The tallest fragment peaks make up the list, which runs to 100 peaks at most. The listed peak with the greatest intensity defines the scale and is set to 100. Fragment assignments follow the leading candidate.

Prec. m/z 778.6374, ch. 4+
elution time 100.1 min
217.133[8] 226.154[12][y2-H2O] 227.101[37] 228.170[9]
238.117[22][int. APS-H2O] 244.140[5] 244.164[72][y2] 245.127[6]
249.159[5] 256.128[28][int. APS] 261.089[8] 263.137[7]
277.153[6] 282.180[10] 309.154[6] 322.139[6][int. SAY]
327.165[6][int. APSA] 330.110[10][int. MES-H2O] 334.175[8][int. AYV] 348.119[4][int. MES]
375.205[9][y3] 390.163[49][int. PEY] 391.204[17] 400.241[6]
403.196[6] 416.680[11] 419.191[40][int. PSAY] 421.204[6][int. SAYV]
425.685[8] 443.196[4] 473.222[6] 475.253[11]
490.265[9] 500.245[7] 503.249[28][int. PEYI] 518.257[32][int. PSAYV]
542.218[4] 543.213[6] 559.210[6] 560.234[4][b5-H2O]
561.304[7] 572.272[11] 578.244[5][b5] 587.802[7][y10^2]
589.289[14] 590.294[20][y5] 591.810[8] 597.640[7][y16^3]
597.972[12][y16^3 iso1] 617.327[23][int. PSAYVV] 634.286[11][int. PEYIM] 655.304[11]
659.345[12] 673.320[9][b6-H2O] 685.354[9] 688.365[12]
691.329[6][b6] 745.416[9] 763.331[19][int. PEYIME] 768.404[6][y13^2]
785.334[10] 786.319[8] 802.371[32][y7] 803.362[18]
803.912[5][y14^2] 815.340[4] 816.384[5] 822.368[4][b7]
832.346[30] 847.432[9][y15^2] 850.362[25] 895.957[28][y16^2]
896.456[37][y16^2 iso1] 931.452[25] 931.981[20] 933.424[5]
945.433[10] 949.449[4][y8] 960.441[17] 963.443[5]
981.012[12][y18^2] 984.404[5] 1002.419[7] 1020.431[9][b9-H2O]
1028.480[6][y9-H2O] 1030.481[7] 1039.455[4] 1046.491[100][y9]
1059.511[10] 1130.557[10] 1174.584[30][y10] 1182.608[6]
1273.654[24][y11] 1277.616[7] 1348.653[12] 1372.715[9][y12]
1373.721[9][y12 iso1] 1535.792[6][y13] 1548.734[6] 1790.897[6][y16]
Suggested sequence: STPEYIMESIVAPSAYVVKPFPDNTMPK (confidence 99%)
Formula: C142H219N31O43S2
Precursor error: -4.5 ppm
Share of listed intensity explained: 59%
Bond coverage: 17 of 27
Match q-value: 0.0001
Protein's organism: Nitrospira moscoviensis
Neutral mass: 3110.520 Da
Residues whose order the peaks leave open: S1-Y5, E8-I10, V11-A12, P22-D23, N24-T25, P27-K28

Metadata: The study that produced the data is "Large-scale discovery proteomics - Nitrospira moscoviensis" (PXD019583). Species: Nitrospira moscoviensis. The sample: run type: fraction series; strain: M-1; genome: NZ_CP011801.1; material: cells; medium: NOB mineral salts medium with nitrite; setting: membrane bioreactor, steady state; extract: soluble protein fraction, high pH reversed-phase fractionated; fraction: high pH fraction 7. Proteins were proteolysed with trypsin. Measured on Q Exactive.